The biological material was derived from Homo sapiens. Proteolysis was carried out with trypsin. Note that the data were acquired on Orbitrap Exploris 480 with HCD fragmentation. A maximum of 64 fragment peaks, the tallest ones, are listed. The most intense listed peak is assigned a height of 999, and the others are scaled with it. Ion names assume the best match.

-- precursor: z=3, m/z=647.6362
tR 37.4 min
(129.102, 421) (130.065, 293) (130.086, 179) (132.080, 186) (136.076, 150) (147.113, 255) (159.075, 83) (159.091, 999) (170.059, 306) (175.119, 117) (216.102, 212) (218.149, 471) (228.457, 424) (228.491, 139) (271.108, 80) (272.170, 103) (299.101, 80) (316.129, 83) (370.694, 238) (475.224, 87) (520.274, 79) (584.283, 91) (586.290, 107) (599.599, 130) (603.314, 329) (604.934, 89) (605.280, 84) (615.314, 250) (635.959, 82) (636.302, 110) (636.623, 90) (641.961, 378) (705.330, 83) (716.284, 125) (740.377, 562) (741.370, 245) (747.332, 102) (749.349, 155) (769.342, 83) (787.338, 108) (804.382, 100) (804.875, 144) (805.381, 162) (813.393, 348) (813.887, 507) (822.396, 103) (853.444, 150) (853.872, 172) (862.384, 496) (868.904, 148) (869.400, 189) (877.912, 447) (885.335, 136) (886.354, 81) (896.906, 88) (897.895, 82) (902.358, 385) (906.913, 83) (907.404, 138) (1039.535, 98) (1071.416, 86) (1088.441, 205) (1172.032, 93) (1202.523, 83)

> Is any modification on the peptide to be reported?
No reportable modification.

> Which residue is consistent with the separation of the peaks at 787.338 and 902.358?
A residue mass of 115.027, that of aspartate (D), matches the observed gap of 115.020.

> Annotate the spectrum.
129.102 y1-H2O; 130.086 y1-NH3; 147.113 y1; 159.091 W immonium; 218.149 y2; 316.129 b2; 370.694 y6++; 520.274 y8++; 586.290 y5-NH3; 603.314 y5; 641.961 p-NH3+++; 740.377 y6; 787.338 b6; 804.382 y13-H2O++; 804.875 b12++; 805.381 b12++ isotope; 813.393 y13++; 853.872 b13-NH3++; 862.384 b13++; 868.904 y14-H2O++; 869.400 y14-NH3++; 877.912 y14++; 885.335 b7-NH3; 897.895 b14++; 902.358 b7; 1039.535 y8; 1071.416 b8-NH3; 1088.441 b8

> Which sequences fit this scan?
WEAERDDWLHNRDAK (prob. 99%)

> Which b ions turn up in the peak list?
b2, b6, b7, b8, b12, b13 and b14.

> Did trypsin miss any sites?
Missed cleavages: 2; C-terminal to R5 and R12.

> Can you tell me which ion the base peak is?
Peak m/z 159.091 -> W immonium: the immonium ion of tryptophan.

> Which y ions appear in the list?
y1, y2, y5, y6, y8, y13 and y14.